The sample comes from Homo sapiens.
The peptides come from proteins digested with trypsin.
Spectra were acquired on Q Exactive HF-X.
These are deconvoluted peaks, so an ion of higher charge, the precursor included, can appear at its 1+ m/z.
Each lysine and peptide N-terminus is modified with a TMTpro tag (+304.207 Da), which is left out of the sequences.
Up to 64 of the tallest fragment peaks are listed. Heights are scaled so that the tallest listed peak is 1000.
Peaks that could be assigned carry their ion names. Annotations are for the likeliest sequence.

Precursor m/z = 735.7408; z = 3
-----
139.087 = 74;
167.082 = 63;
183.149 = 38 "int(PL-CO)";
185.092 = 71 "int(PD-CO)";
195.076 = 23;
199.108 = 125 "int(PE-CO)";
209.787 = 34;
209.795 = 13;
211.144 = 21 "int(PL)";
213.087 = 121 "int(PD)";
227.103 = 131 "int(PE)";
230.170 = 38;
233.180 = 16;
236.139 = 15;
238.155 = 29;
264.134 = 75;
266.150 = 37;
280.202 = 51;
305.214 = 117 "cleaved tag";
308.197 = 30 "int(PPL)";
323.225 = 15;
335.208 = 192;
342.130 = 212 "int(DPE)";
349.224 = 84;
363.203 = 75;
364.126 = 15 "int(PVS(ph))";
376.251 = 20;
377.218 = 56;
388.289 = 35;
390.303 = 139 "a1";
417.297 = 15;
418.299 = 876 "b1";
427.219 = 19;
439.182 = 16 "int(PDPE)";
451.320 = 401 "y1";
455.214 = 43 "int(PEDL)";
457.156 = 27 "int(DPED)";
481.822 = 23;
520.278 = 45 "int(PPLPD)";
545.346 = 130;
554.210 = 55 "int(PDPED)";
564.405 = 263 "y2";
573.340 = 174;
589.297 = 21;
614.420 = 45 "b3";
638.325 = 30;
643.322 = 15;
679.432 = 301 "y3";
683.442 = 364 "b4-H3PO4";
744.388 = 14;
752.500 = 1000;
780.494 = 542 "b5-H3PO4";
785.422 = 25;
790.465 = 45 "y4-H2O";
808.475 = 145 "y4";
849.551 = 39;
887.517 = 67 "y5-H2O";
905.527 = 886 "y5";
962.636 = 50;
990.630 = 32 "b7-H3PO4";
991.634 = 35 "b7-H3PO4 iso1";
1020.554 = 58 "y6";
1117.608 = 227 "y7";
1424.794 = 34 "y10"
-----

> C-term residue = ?
Lysine, i.e. K.

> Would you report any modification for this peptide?
Yes. Modification list: phosphorylation on S4.

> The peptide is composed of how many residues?
14 residues long.

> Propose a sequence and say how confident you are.
#1 IPVS(ph)PPLPDPEDLK: 99%

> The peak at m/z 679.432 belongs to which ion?
Peak at m/z 679.432, assigned y3: the last 3 residues (DLK), charge 1+.

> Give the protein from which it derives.
Nascent polypeptide-associated complex subunit alpha, muscle-specific form (NACA, E9PAV3), residues 503 to 516.